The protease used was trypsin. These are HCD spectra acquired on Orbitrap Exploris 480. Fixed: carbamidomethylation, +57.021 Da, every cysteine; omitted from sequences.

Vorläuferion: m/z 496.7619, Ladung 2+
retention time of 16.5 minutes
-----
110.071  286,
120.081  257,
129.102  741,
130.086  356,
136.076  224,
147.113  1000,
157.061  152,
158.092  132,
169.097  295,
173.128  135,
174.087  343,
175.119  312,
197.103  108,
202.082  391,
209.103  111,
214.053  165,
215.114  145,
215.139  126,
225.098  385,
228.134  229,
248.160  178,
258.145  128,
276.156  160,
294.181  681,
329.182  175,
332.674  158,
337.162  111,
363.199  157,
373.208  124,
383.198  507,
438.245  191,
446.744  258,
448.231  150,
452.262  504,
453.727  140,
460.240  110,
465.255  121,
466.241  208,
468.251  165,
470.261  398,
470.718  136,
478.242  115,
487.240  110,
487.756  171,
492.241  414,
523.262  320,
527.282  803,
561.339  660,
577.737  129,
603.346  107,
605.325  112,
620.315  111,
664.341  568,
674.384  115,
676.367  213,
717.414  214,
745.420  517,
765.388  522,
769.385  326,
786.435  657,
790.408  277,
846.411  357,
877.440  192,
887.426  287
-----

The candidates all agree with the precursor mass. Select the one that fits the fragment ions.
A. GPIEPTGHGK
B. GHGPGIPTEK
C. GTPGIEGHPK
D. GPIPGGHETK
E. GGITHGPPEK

Option: E; peptide: GGITHGPPEK. Series b and y, matched ions: 3 for A, 4 for B, 4 for C, 4 for D and 16 for E.

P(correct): 99%
Assignments:
- 110.071: immonium H
- 129.102: y1-H2O+
- 130.086: y1-NH3+
- 147.113: y1+
- 228.134: b3+
- 258.145: y2-H2O+
- 276.156: y2+
- 329.182: b4+
- 332.674: y6++
- 373.208: y3+
- 383.198: y7++
- 438.245: a5+
- 448.231: b5-H2O+
- 466.241: b5+
- 468.251: y9++
- 470.261: y4+
- 487.756: precursor-H2O++
- 523.262: b6+
- 527.282: y5+
- 620.315: b7+
- 664.341: y6+
- 765.388: y7+
- 846.411: b9+